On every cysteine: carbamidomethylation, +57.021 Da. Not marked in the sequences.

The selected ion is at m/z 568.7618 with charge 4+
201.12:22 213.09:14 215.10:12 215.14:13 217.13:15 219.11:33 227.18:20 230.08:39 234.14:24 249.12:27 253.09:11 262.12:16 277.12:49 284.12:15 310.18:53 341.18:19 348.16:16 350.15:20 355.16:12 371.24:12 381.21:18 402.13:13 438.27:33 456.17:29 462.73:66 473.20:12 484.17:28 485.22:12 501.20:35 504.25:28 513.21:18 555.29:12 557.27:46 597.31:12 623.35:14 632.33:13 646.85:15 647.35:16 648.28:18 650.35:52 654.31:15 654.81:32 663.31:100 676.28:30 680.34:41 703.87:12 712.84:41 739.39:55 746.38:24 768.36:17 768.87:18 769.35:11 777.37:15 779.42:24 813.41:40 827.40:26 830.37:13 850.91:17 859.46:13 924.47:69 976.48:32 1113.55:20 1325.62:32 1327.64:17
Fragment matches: 310.18 = y2, 341.18 = internal PDK, 348.16 = internal AFE, 350.15 = internal PDH, 402.13 = b4, 438.27 = y3, 473.20 = a5, 484.17 = b5-NH3, 501.20 = b5, 504.25 = internal YPDK, 513.21 = internal PDHY, 557.27 = y8 2+, 632.33 = y5-H2O, 650.35 = y5, 654.31 = y10-H2O 2+, 654.81 = y10-NH3 2+, 663.31 = y10 2+, 676.28 = internal PDHYY, 712.84 = y11 2+, 768.36 = y12-H2O 2+, 768.87 = y12-NH3 2+, 777.37 = y12 2+, 813.41 = y6, 850.91 = y13 2+, 976.48 = y7, 1113.55 = y8, 1325.62 = y10
Suggested sequence: GDDNVAFEVPDHYYPDKYK, 0.99
Modifications: none; Molecular formula: C104H142N24O34; Matched intensity: 48%; Cleavages seen: 12 of 18; Source protein: tyrosinase (LOC113517945, A0ABM3MJW3); Position in protein: 24-42; Precursor neutral mass: 2271.018 Da; Order not shown by the fragments: G1-N4, P10-D11, P15-D16, Y18-K19

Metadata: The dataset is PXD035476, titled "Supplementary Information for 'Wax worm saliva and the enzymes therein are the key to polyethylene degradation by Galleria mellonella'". This one is from Galleria mellonella. The digestion used trypsin. MS/MS acquired on Q Exactive HF.